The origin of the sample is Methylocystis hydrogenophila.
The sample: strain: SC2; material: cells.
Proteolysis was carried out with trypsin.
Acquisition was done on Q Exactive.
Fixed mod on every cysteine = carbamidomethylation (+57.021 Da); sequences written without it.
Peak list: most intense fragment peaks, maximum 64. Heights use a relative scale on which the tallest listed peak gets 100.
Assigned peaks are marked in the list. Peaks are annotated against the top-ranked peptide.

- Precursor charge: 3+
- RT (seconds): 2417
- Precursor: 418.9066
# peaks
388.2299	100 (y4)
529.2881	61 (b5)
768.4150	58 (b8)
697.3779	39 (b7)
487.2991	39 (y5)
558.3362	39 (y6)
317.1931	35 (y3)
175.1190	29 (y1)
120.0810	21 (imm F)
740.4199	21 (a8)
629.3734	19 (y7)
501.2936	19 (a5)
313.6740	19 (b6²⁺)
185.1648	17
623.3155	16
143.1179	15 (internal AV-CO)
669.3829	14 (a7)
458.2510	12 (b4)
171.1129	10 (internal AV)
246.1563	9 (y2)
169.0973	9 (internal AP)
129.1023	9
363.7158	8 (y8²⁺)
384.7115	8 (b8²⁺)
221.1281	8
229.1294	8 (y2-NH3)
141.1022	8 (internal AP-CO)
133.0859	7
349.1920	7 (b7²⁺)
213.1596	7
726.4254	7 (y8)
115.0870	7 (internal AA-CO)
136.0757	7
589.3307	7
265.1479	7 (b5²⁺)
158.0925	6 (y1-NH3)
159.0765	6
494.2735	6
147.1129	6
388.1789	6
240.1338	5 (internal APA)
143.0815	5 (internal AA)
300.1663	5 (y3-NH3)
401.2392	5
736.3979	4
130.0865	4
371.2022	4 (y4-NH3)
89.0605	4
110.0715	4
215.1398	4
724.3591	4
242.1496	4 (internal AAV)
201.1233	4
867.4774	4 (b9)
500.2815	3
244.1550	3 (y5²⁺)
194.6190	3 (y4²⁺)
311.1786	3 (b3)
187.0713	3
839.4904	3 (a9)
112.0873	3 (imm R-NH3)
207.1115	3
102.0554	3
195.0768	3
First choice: RPGFAPAAVAAAR, probability 99%
Elemental formula: C56H91N19O14; Calculated monoisotopic mass: 1253.6993 Da; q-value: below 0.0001